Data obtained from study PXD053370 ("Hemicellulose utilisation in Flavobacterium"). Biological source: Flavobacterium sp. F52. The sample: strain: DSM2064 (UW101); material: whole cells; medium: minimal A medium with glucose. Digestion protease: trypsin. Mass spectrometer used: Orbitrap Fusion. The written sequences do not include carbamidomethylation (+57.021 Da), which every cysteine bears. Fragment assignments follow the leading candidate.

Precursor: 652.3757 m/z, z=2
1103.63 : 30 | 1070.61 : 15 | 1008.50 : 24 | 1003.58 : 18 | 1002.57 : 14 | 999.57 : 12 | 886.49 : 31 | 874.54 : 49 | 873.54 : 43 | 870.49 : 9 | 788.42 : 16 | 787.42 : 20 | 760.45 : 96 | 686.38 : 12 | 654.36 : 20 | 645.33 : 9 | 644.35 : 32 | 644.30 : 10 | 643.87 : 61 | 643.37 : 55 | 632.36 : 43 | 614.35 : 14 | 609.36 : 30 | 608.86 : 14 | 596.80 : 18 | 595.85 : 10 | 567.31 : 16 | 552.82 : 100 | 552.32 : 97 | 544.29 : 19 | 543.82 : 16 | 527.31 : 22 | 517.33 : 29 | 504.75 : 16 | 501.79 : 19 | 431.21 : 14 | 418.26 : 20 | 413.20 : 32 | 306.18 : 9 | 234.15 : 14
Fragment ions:
| m/z | ion |
|---|---|
| 760.45 | y7 |
| 873.54 | y8 |
| 1002.57 | y9 |
| 501.79 | y9++ |
| 1103.63 | y10 |
| 552.32 | y10++ |
| 608.86 | y11++ |
| 431.21 | b4 |
| 544.29 | b5 |
| 413.20 | b4-H2O |
| 643.37 | precursor-H2O++ |
| 643.87 | precursor-NH3++ |
| 552.82 | y10++ isotope |
What it could be:
1) SITELISIQTAK, 90%
PTMs: none | Calculated monoisotopic mass: 1302.7395 Da | Protein match: Phytoene desaturase (crtI, A0AA94F503) | Residues: 146-157 | Residues whose order the peaks leave open: I6-K12